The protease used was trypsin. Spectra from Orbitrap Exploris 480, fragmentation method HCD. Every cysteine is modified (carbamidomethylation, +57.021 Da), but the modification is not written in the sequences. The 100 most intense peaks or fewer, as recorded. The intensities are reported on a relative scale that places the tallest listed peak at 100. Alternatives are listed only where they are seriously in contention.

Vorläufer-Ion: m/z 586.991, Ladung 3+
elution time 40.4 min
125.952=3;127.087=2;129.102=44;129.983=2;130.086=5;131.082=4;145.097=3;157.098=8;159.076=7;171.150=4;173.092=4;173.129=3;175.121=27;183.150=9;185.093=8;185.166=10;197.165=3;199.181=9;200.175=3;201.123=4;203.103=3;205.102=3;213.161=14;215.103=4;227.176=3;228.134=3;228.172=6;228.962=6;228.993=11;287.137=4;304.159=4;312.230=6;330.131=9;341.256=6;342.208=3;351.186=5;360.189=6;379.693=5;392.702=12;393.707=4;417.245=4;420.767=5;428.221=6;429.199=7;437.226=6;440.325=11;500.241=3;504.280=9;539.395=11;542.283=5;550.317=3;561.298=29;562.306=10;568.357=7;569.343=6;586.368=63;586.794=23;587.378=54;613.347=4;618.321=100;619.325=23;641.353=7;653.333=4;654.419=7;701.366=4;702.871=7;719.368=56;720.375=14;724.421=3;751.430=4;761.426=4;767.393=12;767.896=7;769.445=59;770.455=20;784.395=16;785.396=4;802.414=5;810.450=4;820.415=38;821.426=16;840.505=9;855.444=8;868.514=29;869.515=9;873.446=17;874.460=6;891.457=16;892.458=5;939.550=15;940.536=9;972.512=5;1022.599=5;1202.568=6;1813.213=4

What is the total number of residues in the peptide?
17 residues.

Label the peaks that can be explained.
int. TG-CO (131.082) | int. AT-CO (145.097) | int. TG (159.076) | int. AT (173.092) | int. SL-CO (173.129) | y1 (175.121) | int. TT-H2O (185.093) | int. VL-CO (185.166) | a2 (200.175) | int. SL (201.123) | int. TT (203.103) | int. VL (213.161) | int. VD (215.103) | b2 (228.172) | y2-NH3 (287.137) | y2 (304.159) | int. VLV (312.230) | int. VDD (330.131) | b3 (341.256) | y7-H2O 2+ (351.186) | y7 2+ (360.189) | y3 (417.245) | int. VVDD (429.199) | y9-H2O 2+ (437.226) | b4 (440.325) | y4 (504.280) | b5 (539.395) | y5 (561.298) | y5 iso1 (562.306) | y6 (618.321) | y6 iso1 (619.325) | b6 (654.419) | y7-H2O (701.366) | y7 (719.368) | y7 iso1 (720.375) | b7-H2O (751.430) | b7 (769.445) | b7 iso1 (770.455) | y8-H2O (802.414) | y8 (820.415) | y8 iso1 (821.426) | b8 (868.514) | b8 iso1 (869.515) | y9-H2O (873.446) | y9 (891.457) | y9 iso1 (892.458) | b9 (939.550) | y10-H2O (972.512) | b10-H2O (1022.599) | y12-H2O (1202.568)

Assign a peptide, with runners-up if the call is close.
{"KVLVVDDVATTGGSLER": "99%"}

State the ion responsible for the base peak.
Peak at m/z 618.321, assigned y6: the last 6 residues (GGSLER), charge 1+.

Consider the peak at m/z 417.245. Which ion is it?
Identity of m/z 417.245: y3 - the last 3 residues (LER), charge 1+.

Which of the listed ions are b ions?
b2, b3, b4, b5, b6, b7, b8 and b9.

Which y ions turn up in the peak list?
y1, y2, y3, y4, y5, y6, y7, y8 and y9.